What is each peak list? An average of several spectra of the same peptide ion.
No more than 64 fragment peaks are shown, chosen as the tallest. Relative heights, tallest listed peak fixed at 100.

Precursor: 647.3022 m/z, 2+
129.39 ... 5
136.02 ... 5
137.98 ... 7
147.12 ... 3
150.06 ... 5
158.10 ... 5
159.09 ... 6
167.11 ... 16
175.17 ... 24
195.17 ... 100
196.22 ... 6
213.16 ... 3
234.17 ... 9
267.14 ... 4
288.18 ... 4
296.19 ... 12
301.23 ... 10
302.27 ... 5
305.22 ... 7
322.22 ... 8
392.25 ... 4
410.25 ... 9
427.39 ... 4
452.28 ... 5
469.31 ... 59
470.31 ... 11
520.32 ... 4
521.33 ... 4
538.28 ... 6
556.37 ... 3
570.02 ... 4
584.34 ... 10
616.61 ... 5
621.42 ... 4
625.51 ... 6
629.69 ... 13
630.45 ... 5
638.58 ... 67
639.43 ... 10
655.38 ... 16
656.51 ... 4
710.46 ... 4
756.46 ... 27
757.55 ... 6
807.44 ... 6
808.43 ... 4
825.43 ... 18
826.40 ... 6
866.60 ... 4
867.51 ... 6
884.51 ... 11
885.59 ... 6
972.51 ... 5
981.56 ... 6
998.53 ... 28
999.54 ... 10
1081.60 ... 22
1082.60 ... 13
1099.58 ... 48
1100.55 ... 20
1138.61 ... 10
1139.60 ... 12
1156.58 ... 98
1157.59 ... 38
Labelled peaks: 175.17 is y1 +R | 322.22 is y2 +F | 469.31 is y3 +F | 584.34 is y4 +D | 655.38 is y5 +A | 756.46 is y6 +T | 884.51 is y7 +Q | 998.53 is y8 +N | 1099.58 is y9 +T | 1156.58 is y10 +G | 195.17 is b2 +HG | 296.19 is b3 +T | 410.25 is b4 +N | 538.28 is b5 +Q | 710.46 is b7 +TA | 825.43 is b8 +D | 972.51 is b9 +F | 158.10 is y1-NH3 | 305.22 is y2-NH3 | 452.28 is y3-NH3 | 866.60 is y7-H2O | 867.51 is y7-NH3 | 981.56 is y8-NH3 | 1081.60 is y9-H2O | 1138.61 is y10-H2O | 1139.60 is y10-NH3 | 392.25 is b4-H2O | 520.32 is b5-H2O | 521.33 is b5-NH3 | 621.42 is b6-H2O | 807.44 is b8-H2O | 167.11 is a2 | 638.58 is precursor-H2O 2+ | 470.31 is y3 M+1 | 656.51 is y5 M+1 | 757.55 is y6 M+1 | 826.40 is b8 M+1 | 885.59 is y7 M+1 | 999.54 is y8 M+1 | 1082.60 is y9-H2O M+1 | 1100.55 is y9 M+1 | 1157.59 is y10 M+1
Rank 1: HGTNQTADFFR [99%]
Modifications: none | Monoisotopic mass: 1292.5898 Da | Share of listed intensity explained: 86% | Bond coverage: 10 of 10 | Stretches of unproven order: none

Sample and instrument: In terms of species, the sample is from Zea mays. Acquired with HCD fragmentation. Fragments were measured at unit resolution, so match them within 0.5 m/z.